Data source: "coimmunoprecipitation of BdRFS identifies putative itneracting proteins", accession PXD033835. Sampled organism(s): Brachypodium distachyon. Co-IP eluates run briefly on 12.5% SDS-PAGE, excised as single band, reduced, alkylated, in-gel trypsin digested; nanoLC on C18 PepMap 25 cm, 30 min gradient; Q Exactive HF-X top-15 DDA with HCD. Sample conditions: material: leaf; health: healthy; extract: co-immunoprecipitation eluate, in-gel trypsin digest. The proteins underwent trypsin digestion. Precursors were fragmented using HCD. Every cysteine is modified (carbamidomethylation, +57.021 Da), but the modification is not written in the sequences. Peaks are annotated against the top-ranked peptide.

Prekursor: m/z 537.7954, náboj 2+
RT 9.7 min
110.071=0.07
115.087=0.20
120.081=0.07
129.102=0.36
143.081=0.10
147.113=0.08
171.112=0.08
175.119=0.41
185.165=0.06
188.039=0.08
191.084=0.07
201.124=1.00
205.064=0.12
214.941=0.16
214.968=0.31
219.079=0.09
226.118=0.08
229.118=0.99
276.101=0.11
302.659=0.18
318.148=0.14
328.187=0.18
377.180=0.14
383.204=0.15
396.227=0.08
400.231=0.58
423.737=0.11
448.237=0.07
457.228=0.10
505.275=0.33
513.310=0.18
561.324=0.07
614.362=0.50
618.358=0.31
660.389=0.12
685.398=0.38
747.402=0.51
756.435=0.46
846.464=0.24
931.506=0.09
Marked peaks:
ion	m/z
y1 +R	175.12
y3 +SD	377.18
y4 +K	505.28
y5 +L	618.36
y6 +E	747.40
y7 +V	846.46
y7^2+	423.74
b2 +DL	229.12
b3 +V	328.19
b4 +E	457.23
a2	201.12
Peptide call: DLVELKSDR [near certain, 99%]
Mods: none | Theoretical neutral mass: 1073.5717 Da | Precursor error: +4.2 ppm